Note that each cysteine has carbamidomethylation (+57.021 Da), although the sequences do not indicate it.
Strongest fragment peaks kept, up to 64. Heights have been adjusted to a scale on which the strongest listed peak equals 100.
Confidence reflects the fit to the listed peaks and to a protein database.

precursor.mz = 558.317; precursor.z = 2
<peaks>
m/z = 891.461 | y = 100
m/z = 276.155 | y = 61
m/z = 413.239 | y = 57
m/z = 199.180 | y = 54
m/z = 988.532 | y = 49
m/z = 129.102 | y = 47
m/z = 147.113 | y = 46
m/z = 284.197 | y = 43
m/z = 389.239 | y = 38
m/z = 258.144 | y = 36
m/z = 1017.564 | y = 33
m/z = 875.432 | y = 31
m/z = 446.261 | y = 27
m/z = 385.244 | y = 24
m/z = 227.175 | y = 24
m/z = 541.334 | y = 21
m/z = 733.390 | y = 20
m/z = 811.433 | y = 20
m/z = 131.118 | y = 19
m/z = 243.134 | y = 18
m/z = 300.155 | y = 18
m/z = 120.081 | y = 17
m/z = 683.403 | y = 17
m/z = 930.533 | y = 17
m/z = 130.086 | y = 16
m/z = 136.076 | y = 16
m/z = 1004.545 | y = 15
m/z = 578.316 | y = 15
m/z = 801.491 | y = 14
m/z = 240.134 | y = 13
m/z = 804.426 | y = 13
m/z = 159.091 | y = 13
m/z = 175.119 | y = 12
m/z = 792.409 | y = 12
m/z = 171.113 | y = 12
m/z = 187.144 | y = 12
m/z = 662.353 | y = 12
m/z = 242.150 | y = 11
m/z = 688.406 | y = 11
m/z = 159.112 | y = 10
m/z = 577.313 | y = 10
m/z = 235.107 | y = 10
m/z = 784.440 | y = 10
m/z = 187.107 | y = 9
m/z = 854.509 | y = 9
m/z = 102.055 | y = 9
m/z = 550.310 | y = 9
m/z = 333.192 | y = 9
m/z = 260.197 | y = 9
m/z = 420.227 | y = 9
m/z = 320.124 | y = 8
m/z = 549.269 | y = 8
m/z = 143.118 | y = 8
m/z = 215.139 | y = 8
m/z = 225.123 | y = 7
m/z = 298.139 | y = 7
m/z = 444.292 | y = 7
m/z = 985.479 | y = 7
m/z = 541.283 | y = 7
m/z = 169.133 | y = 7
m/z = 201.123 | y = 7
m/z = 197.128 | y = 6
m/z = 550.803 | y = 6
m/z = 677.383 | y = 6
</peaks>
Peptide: LGEKIEEGIK (prob. 75%)
Labelled peaks:
  102.055 immonium E
  129.102 y1-H2O
  130.086 y1-NH3
  143.118 a2
  147.113 y1
  171.113 b2
  260.197 y2
  300.155 b3
  446.261 y4
  541.334 b5

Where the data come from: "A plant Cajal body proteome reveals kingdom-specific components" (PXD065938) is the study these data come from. Source species: Nicotiana benthamiana. Recorded for this sample: material: leaf nuclear fractions and isolated Cajal bodies; extract: fluorescence-activated sorted nuclei and particles, crosslink reversed; method: label-free, Orbitrap Exploris 480, top20 HCD; pooled peak list. The digesting enzyme was trypsin. Fragment m/z values are singly charged equivalents where a charge could be assigned, and as recorded otherwise.